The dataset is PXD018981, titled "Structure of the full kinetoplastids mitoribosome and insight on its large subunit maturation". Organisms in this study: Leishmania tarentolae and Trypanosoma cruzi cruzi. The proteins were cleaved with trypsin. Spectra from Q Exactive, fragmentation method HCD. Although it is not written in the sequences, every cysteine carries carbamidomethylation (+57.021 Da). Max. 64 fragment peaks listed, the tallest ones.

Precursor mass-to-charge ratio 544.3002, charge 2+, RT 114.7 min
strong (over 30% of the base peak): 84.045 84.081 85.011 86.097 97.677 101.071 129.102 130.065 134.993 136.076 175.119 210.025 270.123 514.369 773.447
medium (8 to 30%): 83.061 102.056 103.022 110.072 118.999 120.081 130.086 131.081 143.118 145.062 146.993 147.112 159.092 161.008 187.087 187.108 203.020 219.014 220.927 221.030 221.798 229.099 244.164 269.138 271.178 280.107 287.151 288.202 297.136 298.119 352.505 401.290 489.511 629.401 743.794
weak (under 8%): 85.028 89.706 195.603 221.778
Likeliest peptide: QWGSDLLLR, almost certain
Formula: C49H78N14O14
Mass error: +3.4 ppm
Explained intensity: 38%
Bond coverage: 6 of 8
Measured neutral mass: 1086.586 Da
Interpreted peaks:
- 84.045: imm(Q-NH3)
- 86.097: imm(L/I)
- 101.071: a1
- 159.092: imm(W)
- 175.119: y1
- 271.178: y2-NH3
- 287.151: a2
- 288.202: y2
- 297.136: b2-H2O
- 298.119: b2-NH3
- 401.290: y3
- 514.369: y4
- 629.401: y5
- 773.447: y7